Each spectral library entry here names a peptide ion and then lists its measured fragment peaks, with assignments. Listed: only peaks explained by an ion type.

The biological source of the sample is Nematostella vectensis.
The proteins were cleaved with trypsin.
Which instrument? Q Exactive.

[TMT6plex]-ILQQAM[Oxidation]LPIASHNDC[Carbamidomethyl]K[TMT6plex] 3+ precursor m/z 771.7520
101.071	1437 "imm(Q)",
110.071	7129 "imm(H)",
133.042	325 "imm(C(cam))",
183.148	3337 "int. LP-CO",
197.102	652 "int. SH-CO",
200.102	378 "int. QA",
211.143	1951 "int. LP",
219.079	407 "int. AM[Oxidation]",
225.097	1404 "int. SH",
230.169	7744 "intact tag",
242.148	352 "int. LQ",
252.108	742 "int. HN",
278.123	266 "int. ASH-H2O",
282.179	1259 "int. PIA",
296.134	291 "int. ASH",
315.257	1428 "a1",
343.252	3210 "b1",
347.136	287 "int. QAM[Oxidation]",
367.134	292 "int. HND",
369.211	438 "int. PIAS",
376.273	2185 "y1",
454.165	515 "int. SHND",
456.336	2957 "b2",
486.723	340 "y6-NH3 2+",
536.303	5195 "y2",
584.393	5107 "b3",
651.330	3071 "y3",
684.454	473 "a4",
712.451	8125 "b4",
748.345	640 "y4-NH3",
755.491	467 "a5",
765.372	5933 "y4",
783.488	10000 "b5",
866.525	4641 "b6-CH4SO",
885.405	686 "y5-NH3",
902.430	6055 "y5",
930.523	6675 "b6",
971.449	349 "y6-H2O",
979.608	3586 "b7-CH4SO",
989.462	4741 "y6",
1015.606	382 "a7",
1042.484	566 "y7-H2O",
1043.605	2739 "b7",
1060.499	4902 "y7",
1140.654	298 "b8",
1173.582	843 "y8",
1252.615	415 "y9-H2O",
1253.611	464 "y9-NH3",
1253.741	309 "b9",
1270.636	5957 "y9",
1383.718	714 "y10"
Estimated probability: 99%

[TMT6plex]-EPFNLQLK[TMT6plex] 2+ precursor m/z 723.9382
101.071	646 "imm(Q)",
102.055	221 "imm(E)",
120.081	1655 "imm(F)",
230.169	10000 "intact tag",
331.216	3933 "a1",
356.192	205 "int. NLQ",
359.172	1074 "int. PFN",
359.211	7090 "b1",
376.274	4077 "y1",
456.265	378 "b2",
472.253	519 "int. PFNL",
489.358	1996 "y2",
544.835	673 "y7 2+",
575.336	499 "a3",
600.311	320 "int. PFNLQ",
600.391	318 "y3-NH3",
603.333	450 "b3",
617.416	1738 "y3",
689.378	431 "a4",
717.373	1364 "b4",
730.500	1039 "y4",
802.460	397 "a5",
827.512	232 "y5-NH3",
830.458	986 "b5",
844.539	1277 "y5",
958.516	1600 "b6",
991.608	614 "y6",
1071.609	646 "b7",
1088.662	5610 "y7"
Estimated probability: 99%

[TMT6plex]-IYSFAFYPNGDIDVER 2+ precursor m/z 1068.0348
112.087	447 "imm(R-NH3)",
120.081	918 "imm(F)",
136.075	857 "imm(Y)",
157.108	148 "y1-H2O",
158.092	519 "y1-NH3",
172.071	147 "int. NG",
175.118	5181 "y1",
187.107	185 "int. DV-CO",
201.122	206 "int. DI-CO",
212.102	464 "int. PN",
215.102	154 "int. DV",
229.117	515 "int. DI",
230.169	10000 "intact tag",
269.123	605 "int. PNG",
287.098	118 "int. NGD",
287.134	509 "y2-NH3",
304.160	623 "y2",
306.143	179 "int. SFA",
315.258	4067 "a1",
328.185	132 "int. IDV",
343.253	5420 "b1",
344.143	123 "int. DID",
384.150	1239 "int. PNGD",
386.202	215 "y3-NH3",
403.228	5444 "y3",
469.206	128 "int. YSFA",
478.321	537 "a2",
497.233	291 "int. PNGDI",
501.227	292 "y4-NH3",
506.315	2434 "b2",
518.255	504 "y4",
565.353	585 "a3",
575.336	398 "b3-H2O",
593.347	2261 "b3",
612.260	800 "int. PNGDID",
631.338	3730 "y5",
712.420	1027 "a4",
722.404	632 "b4-H2O",
740.415	1781 "b4",
746.365	224 "y6",
783.457	425 "a5",
803.387	406 "y7",
811.451	3379 "b5",
900.402	228 "y8-NH3",
917.423	214 "y8",
930.524	689 "a6",
958.519	2825 "b6",
997.455	383 "y9-NH3",
1014.480	2192 "y9",
1093.588	464 "a7",
1121.583	1307 "b7",
1177.542	822 "y10",
1324.612	605 "y11",
1395.649	678 "y12",
1504.730	168 "b11",
1542.714	284 "y13",
1629.748	331 "y14",
1775.792	113 "y15-NH3",
1792.814	409 "y15"
Estimated probability: 99%